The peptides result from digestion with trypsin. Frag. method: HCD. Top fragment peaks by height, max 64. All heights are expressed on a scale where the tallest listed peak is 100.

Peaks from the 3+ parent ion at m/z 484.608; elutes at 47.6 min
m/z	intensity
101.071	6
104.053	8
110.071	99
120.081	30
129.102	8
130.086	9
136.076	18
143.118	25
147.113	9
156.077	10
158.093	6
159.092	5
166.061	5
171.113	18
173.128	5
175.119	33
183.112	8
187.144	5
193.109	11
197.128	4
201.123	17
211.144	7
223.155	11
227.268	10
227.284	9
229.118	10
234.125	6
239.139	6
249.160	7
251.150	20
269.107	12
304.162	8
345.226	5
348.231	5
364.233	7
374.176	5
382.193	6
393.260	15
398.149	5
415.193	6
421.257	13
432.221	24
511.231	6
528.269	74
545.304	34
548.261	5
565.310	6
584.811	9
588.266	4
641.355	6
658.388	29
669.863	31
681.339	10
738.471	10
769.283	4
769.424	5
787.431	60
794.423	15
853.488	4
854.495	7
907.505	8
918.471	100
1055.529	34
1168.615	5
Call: LGLLHMEIIQER (0.99)
Formula: C64H110N18O18S | Theoretical neutral mass: 1450.7966 Da | Intensity explained: 73% | Termini: one end was not made by the enzyme
Explained peaks:
- 918.471: y7
- 110.071: imm H
- 528.269: y8++
- 787.431: y6
- 1055.529: y8
- 545.304: y4
- 175.119: y1
- 669.863: y11++
- 658.388: y5
- 143.118: a2
- 432.221: y3
- 251.150: internal-LH
- 171.113: b2
- 794.423: b7
- 421.257: internal-GLLH
- 269.107: internal-HM
- 223.155: internal-LH-CO
- 584.811: y9++
- 304.162: y2
- 104.053: imm M
- 907.505: b8
- 364.233: internal-LLH
- 101.071: imm Q
- 382.193: internal-LHM
- 415.193: y3-NH3
- 511.231: internal-LHME
- 158.093: y1-NH3
- 641.355: y10++
- 374.176: internal-MEI
- 398.149: internal-HME
- 1168.615: y9
- 769.424: y6-H2O